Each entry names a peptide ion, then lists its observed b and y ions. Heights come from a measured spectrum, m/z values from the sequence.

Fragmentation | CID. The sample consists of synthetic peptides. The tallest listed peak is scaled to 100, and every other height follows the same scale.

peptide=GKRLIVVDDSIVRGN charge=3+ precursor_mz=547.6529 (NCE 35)
1083.62(3%) "b10"|996.58(3%) "b9"|974.49(7%) "y9"|881.56(6%) "b8"|875.42(36%) "y8"|766.53(19%) "b7"|760.39(33%) "y7"|754.95(11%) "b14^2+"|728.42(4%) "y13^2+"|726.44(19%) "b13^2+"
667.46(29%) "b6"|648.39(12%) "b12^2+"|645.37(43%) "y6"|598.85(37%) "b11^2+"|568.39(16%) "b5"|558.34(29%) "y5"|542.31(3%) "b10^2+"|537.28(2%) "y10^2+"|498.80(67%) "b9^2+"|487.75(7%) "y9^2+"
455.31(3%) "b4"|445.25(100%) "y4"|441.28(54%) "b8^2+"|438.21(1%) "y8^2+"|383.77(41%) "b7^2+"|380.70(1%) "y7^2+"|346.18(17%) "y3"|342.22(2%) "b3"|334.23(17%) "b6^2+"|323.19(1%) "y6^2+"
284.70(2%) "b5^2+"|279.67(3%) "y5^2+"|190.08(2%) "y2"|173.60(2%) "y3^2+"|171.62(2%) "b3^2+"

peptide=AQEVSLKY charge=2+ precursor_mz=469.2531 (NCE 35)
756.43(48%) "b7"|738.40(100%) "y6"|628.33(34%) "b6"|609.36(30%) "y5"|515.25(4%) "b5"|510.29(31%) "y4"|433.73(9%) "y7^2+"|428.21(19%) "b4"|423.26(7%) "y3"|378.72(10%) "b7^2+"
369.71(3%) "y6^2+"|329.15(24%) "b3"|310.18(22%) "y2"|200.10(41%) "b2"|182.08(37%) "y1"

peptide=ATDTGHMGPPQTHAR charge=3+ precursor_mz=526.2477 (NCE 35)
994.49(1%) "y9"|863.45(3%) "y8"|806.43(2%) "y7"|771.31(4%) "b8"|753.35(10%) "y14^2+"|714.29(2%) "b7"|709.37(7%) "y6"|702.83(100%) "y13^2+"|701.81(1%) "b14^2+"|666.29(2%) "b13^2+"
645.31(27%) "y12^2+"|612.32(3%) "y5"|594.79(17%) "y11^2+"|583.25(2%) "b6"|566.28(7%) "y10^2+"|547.24(2%) "b11^2+"|497.75(5%) "y9^2+"|484.26(8%) "y4"|483.21(2%) "b10^2+"|434.68(3%) "b9^2+"
432.23(8%) "y8^2+"|403.72(8%) "y7^2+"|389.17(3%) "b4"|383.21(3%) "y3"|355.19(2%) "y6^2+"|173.09(3%) "b2"

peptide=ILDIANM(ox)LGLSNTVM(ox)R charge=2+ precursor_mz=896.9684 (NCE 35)
1618.82(5%) "b15"|1566.76(3%) "y14"|1471.78(7%) "b14"|1451.73(2%) "y13"|1372.71(6%) "b13"|1338.65(34%) "y12"|1271.67(7%) "b12"|1267.61(43%) "y11"|1157.62(11%) "b11"|1153.57(19%) "y10"
1070.59(36%) "b10"|1006.53(51%) "y9"|957.51(13%) "b9"|900.49(3%) "b8"|840.43(3%) "y15^2+"|836.43(32%) "y7"|787.40(19%) "b7"|783.88(9%) "y14^2+"|726.37(17%) "y13^2+"|723.35(100%) "y6"
669.83(4%) "y12^2+"|640.37(5%) "b6"|636.31(33%) "y5"|634.31(2%) "y11^2+"|526.32(8%) "b5"|522.27(16%) "y4"|455.29(4%) "b4"|421.22(7%) "y3"|342.20(11%) "b3"|322.15(9%) "y2"

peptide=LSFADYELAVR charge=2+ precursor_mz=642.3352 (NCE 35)
1170.58(11%) "y10"|1109.55(17%) "b10"|1083.55(50%) "y9"|1010.48(12%) "b9"|939.45(20%) "b8"|936.48(75%) "y8"|865.44(98%) "y7"|826.36(9%) "b7"|750.41(61%) "y6"|697.32(16%) "b6"
587.35(48%) "y5"|585.79(6%) "y10^2+"|542.28(100%) "y9^2+"|534.26(31%) "b5"|458.31(39%) "y4"|419.23(20%) "b4"|348.19(11%) "b3"|345.22(47%) "y3"|274.19(22%) "y2"|201.12(6%) "b2"

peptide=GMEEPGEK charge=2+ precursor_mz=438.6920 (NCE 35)
730.27(3%) "b7"|688.31(100%) "y6"|559.27(26%) "y5"|447.15(4%) "b4"|430.23(29%) "y4"|410.18(3%) "y7^2+"|344.66(6%) "y6^2+"|318.11(8%) "b3"|215.62(2%) "y4^2+"|189.07(26%) "b2"

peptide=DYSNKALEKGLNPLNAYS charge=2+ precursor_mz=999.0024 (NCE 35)
1543.81(14%) "b14"|1517.83(3%) "y14"|1430.73(3%) "b13"|1389.74(26%) "y13"|1333.67(98%) "b12"|1318.70(22%) "y12"|1219.63(37%) "b11"|1205.62(26%) "y11"|1106.55(6%) "b10"|1076.57(35%) "y10"
1049.53(30%) "b9"|948.48(15%) "y9"|946.48(100%) "b17^2+"|941.49(79%) "y17^2+"|921.43(35%) "b8"|891.46(4%) "y8"|864.95(55%) "b16^2+"|859.96(17%) "y16^2+"|829.43(36%) "b15^2+"|816.44(11%) "y15^2+"
792.39(31%) "b7"|778.37(17%) "y7"|772.41(16%) "b14^2+"|759.42(5%) "y14^2+"|715.87(4%) "b13^2+"|695.37(1%) "y13^2+"|679.30(20%) "b6"|667.34(4%) "b12^2+"|664.33(61%) "y6"|659.85(4%) "y12^2+"
610.32(1%) "b11^2+"|608.27(8%) "b5"|567.28(2%) "y5"|525.27(2%) "b9^2+"|480.17(3%) "b4"|454.19(3%) "y4"|366.13(3%) "b3"

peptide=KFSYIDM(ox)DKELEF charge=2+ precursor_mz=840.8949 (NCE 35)
1552.69(7%) "y12"|1405.62(9%) "y11"|1386.66(10%) "b11"|1318.59(5%) "y10"|1273.58(7%) "b10"|1155.52(7%) "y9"|1144.53(8%) "b9"|1042.44(14%) "y8"|1016.44(16%) "b8"|927.41(18%) "y7"
901.41(6%) "b7"|780.38(5%) "y6"|776.85(3%) "y12^2+"|758.36(100%) "b12^2+"|754.38(28%) "b6"|703.31(1%) "y11^2+"|693.83(32%) "b11^2+"|665.35(11%) "y5"|639.35(25%) "b5"|637.29(8%) "b10^2+"
572.77(1%) "b9^2+"|537.26(1%) "y4"|526.27(6%) "b4"|408.21(1%) "y3"|363.20(2%) "b3"|276.17(3%) "b2"

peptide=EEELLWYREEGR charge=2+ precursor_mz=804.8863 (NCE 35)
1434.65(13%) "b11"|1377.63(66%) "b10"|1350.68(6%) "y10"|1248.59(30%) "b9"|1221.64(5%) "y9"|1119.55(14%) "b8"|1108.55(2%) "y8"|995.47(11%) "y7"|963.45(4%) "b7"|740.36(75%) "y11^2+"
675.84(100%) "y10^2+"|646.33(6%) "y5"|614.30(5%) "b5"|611.32(79%) "y9^2+"|554.78(7%) "y8^2+"|501.22(6%) "b4"|498.24(6%) "y7^2+"|490.23(15%) "y4"|388.14(6%) "b3"|361.18(33%) "y3"
259.09(2%) "b2"|232.14(20%) "y2"

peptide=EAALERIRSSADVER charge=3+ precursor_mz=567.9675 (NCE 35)
764.39(46%) "b14^2+"|763.36(8%) "y7"|751.41(3%) "y13^2+"|699.87(10%) "b13^2+"|676.33(4%) "y6"|670.35(1%) "b6"|659.35(1%) "y11^2+"|650.34(100%) "b12^2+"|594.83(4%) "y10^2+"|592.82(2%) "b11^2+"
589.29(2%) "y5"|518.26(3%) "y4"|516.78(7%) "y9^2+"|514.25(2%) "b5"|470.27(5%) "b8^2+"|460.23(3%) "y8^2+"|403.23(33%) "y3"|385.21(1%) "b4"|175.12(7%) "y1"

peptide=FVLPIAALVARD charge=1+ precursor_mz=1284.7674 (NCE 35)
1151.73(100%) "b11"|1137.70(2%) "y11"|1038.63(7%) "y10"|995.63(6%) "b10"|925.55(17%) "y9"|924.59(10%) "b9"|825.52(15%) "b8"|715.41(4%) "y7"|712.44(22%) "b7"|644.37(4%) "y6"
641.40(4%) "b6"|573.34(3%) "y5"|570.36(4%) "b5"|460.25(1%) "y4"|457.28(3%) "b4"

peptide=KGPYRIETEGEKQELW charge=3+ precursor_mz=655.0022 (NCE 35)
1260.62(2%) "b11"|1119.53(2%) "y9"|1074.56(1%) "b9"|917.95(100%) "y15^2+"|889.44(29%) "y7"|879.95(74%) "b15^2+"|844.47(2%) "b7"|840.92(1%) "y13^2+"|823.41(25%) "b14^2+"|759.38(11%) "y12^2+"
703.38(3%) "y5"|694.86(12%) "b12^2+"|630.81(14%) "b11^2+"|575.28(9%) "y4"|566.29(5%) "b10^2+"|537.78(7%) "b9^2+"|473.26(2%) "b8^2+"|422.74(3%) "b7^2+"|318.18(4%) "y2"|205.10(4%) "y1"

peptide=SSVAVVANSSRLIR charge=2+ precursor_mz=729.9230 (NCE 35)
1284.73(84%) "b13"|1185.71(2%) "y11"|1171.64(13%) "b12"|1114.67(6%) "y10"|1058.56(20%) "b11"|1015.60(22%) "y9"|916.53(20%) "y8"|902.46(2%) "b10"|845.50(11%) "y7"|815.43(4%) "b9"
686.41(30%) "y13^2+"|644.42(10%) "y5"|642.89(8%) "y12^2+"|642.87(13%) "b13^2+"|614.35(8%) "b7"|593.36(18%) "y11^2+"|586.33(4%) "b12^2+"|557.84(26%) "y10^2+"|557.39(100%) "y4"|543.31(11%) "b6"
529.78(12%) "b11^2+"|508.30(11%) "y9^2+"|458.77(6%) "y8^2+"|444.25(21%) "b5"|423.25(5%) "y7^2+"|401.29(13%) "y3"|345.18(22%) "b4"|288.20(4%) "y2"|274.14(11%) "b3"

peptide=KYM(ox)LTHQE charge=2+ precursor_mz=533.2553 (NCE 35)
937.41(30%) "y7"|790.39(59%) "b6"|774.35(15%) "y6"|653.33(7%) "b5"|627.31(10%) "y5"|552.29(6%) "b4"|514.23(13%) "y4"|469.21(21%) "y7^2+"|459.73(100%) "b7^2+"|439.20(3%) "b3"
413.18(14%) "y3"|395.70(3%) "b6^2+"|292.17(2%) "b2"|276.12(15%) "y2"|257.62(34%) "y4^2+"